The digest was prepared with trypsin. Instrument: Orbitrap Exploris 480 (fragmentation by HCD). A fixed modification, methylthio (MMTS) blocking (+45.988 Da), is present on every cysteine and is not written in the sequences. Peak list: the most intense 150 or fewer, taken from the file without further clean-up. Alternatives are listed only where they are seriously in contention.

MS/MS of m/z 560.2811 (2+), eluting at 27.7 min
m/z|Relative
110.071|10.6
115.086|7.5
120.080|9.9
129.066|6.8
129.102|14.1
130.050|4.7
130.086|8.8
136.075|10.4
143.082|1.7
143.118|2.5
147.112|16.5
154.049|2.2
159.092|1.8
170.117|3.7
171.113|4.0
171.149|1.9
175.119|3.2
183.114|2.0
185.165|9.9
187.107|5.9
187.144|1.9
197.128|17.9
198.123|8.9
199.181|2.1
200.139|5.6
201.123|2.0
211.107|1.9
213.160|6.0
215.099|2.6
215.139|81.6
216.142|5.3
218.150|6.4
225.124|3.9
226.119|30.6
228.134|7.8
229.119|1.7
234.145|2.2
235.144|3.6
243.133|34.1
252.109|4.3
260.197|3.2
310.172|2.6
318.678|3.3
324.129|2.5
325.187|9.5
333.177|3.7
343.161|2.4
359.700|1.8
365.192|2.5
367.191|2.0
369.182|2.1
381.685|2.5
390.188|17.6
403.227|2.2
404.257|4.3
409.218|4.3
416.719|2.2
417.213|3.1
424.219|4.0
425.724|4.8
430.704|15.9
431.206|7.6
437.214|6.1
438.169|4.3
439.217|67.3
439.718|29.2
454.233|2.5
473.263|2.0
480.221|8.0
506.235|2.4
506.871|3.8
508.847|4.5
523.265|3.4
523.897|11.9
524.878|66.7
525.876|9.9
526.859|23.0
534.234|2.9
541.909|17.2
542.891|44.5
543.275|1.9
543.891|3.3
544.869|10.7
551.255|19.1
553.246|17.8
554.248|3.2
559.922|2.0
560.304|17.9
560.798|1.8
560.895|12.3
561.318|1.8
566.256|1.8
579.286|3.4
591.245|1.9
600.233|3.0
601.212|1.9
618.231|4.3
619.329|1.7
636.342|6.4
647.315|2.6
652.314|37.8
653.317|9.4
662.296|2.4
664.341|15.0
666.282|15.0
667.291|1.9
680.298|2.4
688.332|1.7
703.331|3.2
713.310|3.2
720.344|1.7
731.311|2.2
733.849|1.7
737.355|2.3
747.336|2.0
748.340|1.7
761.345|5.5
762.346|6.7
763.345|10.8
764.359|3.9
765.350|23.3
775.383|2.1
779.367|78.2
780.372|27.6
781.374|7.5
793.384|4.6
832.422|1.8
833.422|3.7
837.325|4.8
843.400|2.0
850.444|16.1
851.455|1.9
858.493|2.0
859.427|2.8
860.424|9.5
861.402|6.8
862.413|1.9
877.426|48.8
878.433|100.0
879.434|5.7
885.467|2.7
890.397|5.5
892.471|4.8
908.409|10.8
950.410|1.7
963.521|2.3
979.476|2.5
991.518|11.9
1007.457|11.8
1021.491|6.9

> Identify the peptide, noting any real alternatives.
EIPQVCGSLK (99%)

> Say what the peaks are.
129.102 -> y1-H2O, 130.086 -> y1-NH3, 147.112 -> y1, 215.139 -> a2, 216.142 -> a2 M+1, 225.124 -> b2-H2O, 243.133 -> b2, 260.197 -> y2, 325.187 -> int PQV, 381.685 -> y7-H2O(2+), 430.704 -> y8-NH3(2+), 431.206 -> y8-NH3(2+) M+1, 439.217 -> y8(2+), 439.718 -> y8(2+) M+1, 553.246 -> y5, 554.248 -> y5 M+1, 652.314 -> y6, 653.317 -> y6 M+1, 763.345 -> y7-NH3, 877.426 -> y8
Probable second peptide in the scan: IGLCAYSGYK (2+, m/z 560.76): 171.113 -> b2, 454.233 -> y4, 667.291 -> b6, 688.332 -> y6, 837.325 -> y7, 950.410 -> y8